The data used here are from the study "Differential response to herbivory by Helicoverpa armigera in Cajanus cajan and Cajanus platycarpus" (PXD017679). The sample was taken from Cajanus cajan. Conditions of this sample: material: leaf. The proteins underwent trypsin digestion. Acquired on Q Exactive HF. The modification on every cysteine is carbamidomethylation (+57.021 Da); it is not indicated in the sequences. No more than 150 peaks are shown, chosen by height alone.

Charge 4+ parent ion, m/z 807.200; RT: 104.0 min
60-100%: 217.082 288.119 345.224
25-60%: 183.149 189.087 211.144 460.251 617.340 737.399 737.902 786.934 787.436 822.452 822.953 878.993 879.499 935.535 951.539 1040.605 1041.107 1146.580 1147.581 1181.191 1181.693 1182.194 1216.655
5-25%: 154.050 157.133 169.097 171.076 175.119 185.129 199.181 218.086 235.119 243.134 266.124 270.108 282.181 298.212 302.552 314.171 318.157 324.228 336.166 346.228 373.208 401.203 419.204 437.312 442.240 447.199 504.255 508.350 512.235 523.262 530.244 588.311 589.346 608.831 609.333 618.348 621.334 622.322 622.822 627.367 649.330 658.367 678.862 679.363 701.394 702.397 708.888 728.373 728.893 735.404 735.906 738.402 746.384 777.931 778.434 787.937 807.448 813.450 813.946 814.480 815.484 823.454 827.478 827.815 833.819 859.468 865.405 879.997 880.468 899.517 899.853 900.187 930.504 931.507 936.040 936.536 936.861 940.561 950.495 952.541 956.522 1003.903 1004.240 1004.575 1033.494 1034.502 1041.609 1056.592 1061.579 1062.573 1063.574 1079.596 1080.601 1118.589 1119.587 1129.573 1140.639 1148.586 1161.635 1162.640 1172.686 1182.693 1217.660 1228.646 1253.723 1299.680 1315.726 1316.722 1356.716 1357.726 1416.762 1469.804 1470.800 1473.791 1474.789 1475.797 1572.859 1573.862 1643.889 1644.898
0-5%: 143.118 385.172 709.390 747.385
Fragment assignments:
157.133 → internal AL-CO
169.097 → internal PA
175.119 → y1+
183.149 → internal IP-CO
185.129 → internal AL
189.087 → a2+
211.144 → internal IP
217.082 → b2+
218.086 → b2+ isotope
235.119 → internal HP
243.134 → internal LE
266.124 → internal HQ
270.108 → b3-H2O+
282.181 → internal PAI
288.119 → b3+
298.212 → internal LLA
314.171 → internal EAL
318.157 → internal PTH-H2O
324.228 → internal IPI
336.166 → internal PTH
345.224 → y3+
346.228 → y3+ isotope
373.208 → a4+
401.203 → b4+
437.312 → internal IPIL
442.240 → y4-H2O+
460.251 → y4+
504.255 → internal PTHPA
508.350 → internal PILLA
512.235 → b5-H2O+
530.244 → b5+
588.311 → y5+
608.831 → y10++
609.333 → y10++ isotope
617.340 → internal PTHPAI
618.348 → internal PTHPAI isotope
622.322 → b12++
622.822 → b12++ isotope
658.367 → y11++
678.862 → b13++
679.363 → b13++ isotope
701.394 → y6+
702.397 → y6+ isotope
708.888 → y12++
709.390 → y12++ isotope
728.893 → y13-NH3++
735.404 → b14++
735.906 → b14++ isotope
737.399 → y13++
737.902 → y13++ isotope
738.402 → y13++ 2nd isotope
777.931 → y14-H2O++
778.434 → y14-H2O++ isotope
786.934 → y14++
787.436 → y14++ isotope
787.937 → y14++ 2nd isotope
813.450 → y15-H2O++
813.946 → y15-NH3++
814.480 → y7+
815.484 → y7+ isotope
822.452 → y15++
822.953 → y15++ isotope
823.454 → y15++ 2nd isotope
865.405 → b8+
878.993 → y16++
879.499 → y16++ isotope
879.997 → y16++ 2nd isotope
899.517 → y25+++
899.853 → y25+++ isotope
900.187 → y25+++ 2nd isotope
935.535 → y17++
936.040 → y17++ isotope
936.536 → y17++ 2nd isotope
951.539 → y8+
952.541 → y8+ isotope
1003.903 → y28+++
1004.240 → y28+++ isotope
1004.575 → y28+++ 2nd isotope
1033.494 → b10+
1034.502 → b10+ isotope
1040.605 → y19++
1041.107 → y19++ isotope
1041.609 → y19++ 2nd isotope
1062.573 → y9-NH3+
1063.574 → y9-NH3+ isotope
1079.596 → y9+
1080.601 → y9+ isotope
1118.589 → a11+
1119.587 → a11+ isotope
1146.580 → b11+
1147.581 → b11+ isotope
1148.586 → b11+ 2nd isotope
1172.686 → y22-NH3++
1181.191 → y22++
1181.693 → y22++ isotope
1182.194 → y22++ 2nd isotope
1182.693 → y22++ 3rd isotope
1216.655 → y10+
1217.660 → y10+ isotope
1315.726 → y11+
1316.722 → y11+ isotope
1356.716 → b13+
1357.726 → b13+ isotope
1416.762 → y12+
1469.804 → b14+
1470.800 → b14+ isotope
1473.791 → y13+
1474.789 → y13+ isotope
1475.797 → y13+ 2nd isotope
1572.859 → y14+
1573.862 → y14+ isotope
1643.889 → y15+
1644.898 → y15+ isotope
What it could be:
#1 SEALEPTHPAIPILLAVGTVHQHLIQN(+0.98)GLR (prob. 0.99)
Formula: C145H237N41O42; Monoisotopic mass: 3224.7670 Da; Bond coverage: 24 of 29; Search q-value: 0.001; Measured neutral mass: 3224.771 Da; Stretches of unproven order: S1-E2, P6-H8, P9-A10, G28-L29